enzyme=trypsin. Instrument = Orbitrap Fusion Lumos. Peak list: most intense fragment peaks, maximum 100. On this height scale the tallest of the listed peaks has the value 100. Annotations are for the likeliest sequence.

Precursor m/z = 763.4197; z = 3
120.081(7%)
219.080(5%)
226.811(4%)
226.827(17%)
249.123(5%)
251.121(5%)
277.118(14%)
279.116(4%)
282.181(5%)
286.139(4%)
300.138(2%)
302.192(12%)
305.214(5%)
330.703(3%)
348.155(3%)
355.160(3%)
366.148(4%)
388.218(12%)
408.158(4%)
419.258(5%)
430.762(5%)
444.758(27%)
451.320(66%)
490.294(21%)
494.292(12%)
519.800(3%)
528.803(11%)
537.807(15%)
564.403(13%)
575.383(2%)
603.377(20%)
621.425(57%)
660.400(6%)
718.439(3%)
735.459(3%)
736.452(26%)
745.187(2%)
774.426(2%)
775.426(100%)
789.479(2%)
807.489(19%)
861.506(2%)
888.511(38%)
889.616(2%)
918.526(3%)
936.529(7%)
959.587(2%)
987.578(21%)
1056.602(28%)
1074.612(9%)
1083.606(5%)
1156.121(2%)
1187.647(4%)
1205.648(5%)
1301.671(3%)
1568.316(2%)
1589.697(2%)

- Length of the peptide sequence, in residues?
  16 residues long.

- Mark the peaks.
  120.081 F immonium, 219.080 internal-SM, 249.123 internal-FE-CO, 251.121 internal-MF-CO, 277.118 internal-FE, 279.116 internal-MF, 286.139 internal-IGD, 305.214 intact tag, 348.155 internal-FEA, 366.148 internal-SMF, 408.158 internal-MFE, 419.258 b1+, 451.320 y1+, 490.294 b2+, 564.403 y2+, 575.383 a3+, 603.377 b3+, 621.425 y3+, 660.400 b4+, 718.439 y4-H2O+, 736.452 y4+, 775.426 b5+, 807.489 y5+, 888.511 b6+, 918.526 y6-H2O+, 936.529 y6+, 959.587 a7+, 987.578 b7+, 1056.602 b8-H2O+, 1074.612 b8+, 1083.606 y7+, 1187.647 b9-H2O+, 1205.648 b9+, 1301.671 y9+

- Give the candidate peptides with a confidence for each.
  [TMTpro]-NAIGDIVSMFEAN[Deamidated]GLK[TMTpro] (firm, 99%)

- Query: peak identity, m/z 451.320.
  The signal at m/z 451.320 is annotated y1+: the last residue (K), charge 1+.

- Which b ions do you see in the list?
  b1, b2, b3, b4, b5, b6, b7, b8 and b9.

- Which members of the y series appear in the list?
  y1, y2, y3, y4, y5, y6, y7 and y9.